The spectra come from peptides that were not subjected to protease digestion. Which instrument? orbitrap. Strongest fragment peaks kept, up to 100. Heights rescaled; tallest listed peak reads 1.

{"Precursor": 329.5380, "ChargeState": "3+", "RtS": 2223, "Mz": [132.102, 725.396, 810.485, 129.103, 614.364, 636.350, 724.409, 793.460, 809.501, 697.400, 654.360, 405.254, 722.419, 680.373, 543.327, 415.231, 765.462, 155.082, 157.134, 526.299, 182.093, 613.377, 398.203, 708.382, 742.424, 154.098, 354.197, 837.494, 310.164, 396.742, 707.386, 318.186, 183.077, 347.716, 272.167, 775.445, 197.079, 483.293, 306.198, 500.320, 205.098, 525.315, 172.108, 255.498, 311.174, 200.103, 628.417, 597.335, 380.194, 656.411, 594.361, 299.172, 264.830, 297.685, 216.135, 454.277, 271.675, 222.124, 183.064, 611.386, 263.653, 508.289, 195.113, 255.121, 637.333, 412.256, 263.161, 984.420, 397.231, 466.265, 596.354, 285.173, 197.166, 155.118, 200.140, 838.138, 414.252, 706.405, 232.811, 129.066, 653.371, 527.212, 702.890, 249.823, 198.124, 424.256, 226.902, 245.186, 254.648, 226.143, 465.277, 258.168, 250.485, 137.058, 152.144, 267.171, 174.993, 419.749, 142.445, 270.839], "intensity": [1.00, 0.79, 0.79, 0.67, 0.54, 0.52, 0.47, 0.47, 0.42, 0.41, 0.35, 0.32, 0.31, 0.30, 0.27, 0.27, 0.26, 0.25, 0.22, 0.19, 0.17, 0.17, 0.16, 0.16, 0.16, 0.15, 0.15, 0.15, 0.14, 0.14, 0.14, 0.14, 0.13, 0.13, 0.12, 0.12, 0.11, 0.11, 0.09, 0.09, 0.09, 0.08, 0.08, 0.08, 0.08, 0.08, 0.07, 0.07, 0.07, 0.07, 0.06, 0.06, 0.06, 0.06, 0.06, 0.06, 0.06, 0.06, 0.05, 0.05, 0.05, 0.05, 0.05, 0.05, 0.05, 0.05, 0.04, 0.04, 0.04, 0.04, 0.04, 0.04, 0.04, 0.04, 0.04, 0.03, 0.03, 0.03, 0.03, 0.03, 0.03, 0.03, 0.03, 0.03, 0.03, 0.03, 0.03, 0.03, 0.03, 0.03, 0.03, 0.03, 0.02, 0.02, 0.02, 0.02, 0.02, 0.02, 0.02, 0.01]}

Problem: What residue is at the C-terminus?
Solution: L/I, that is, leucine or isoleucine.

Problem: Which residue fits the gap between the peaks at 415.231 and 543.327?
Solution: The gap comes to 128.096. The residue that fits is lysine (K), residue mass 128.095.

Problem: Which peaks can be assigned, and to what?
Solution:
132.102,y1
245.186,y2
200.103,b2
415.231,b4
543.327,b5
272.167,b5^2+
742.424,b7
182.093,b2-18
183.077,b2-17
311.174,b3-17
398.203,b4-17
525.315,b5-18
526.299,b5-17
263.161,b5-18^2+
263.653,b5-17^2+
653.371,b6-18
654.360,b6-17
724.409,b7-18
725.396,b7-17
837.494,b8-18
419.749,b8-17^2+
172.108,a2

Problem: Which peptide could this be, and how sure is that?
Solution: QAKSKQAIL
Match probability: 98%

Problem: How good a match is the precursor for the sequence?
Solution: Theory gives m/z 329.5380; the error is then +0.1 ppm.

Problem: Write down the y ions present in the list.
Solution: y1 and y2.

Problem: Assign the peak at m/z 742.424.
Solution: Identity of m/z 742.424: b7 - the first 7 residues (QAKSKQA), charge 1+.

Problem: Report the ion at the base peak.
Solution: The peak at m/z 132.102 belongs to y1, i.e. the last residue (L), charge 1+.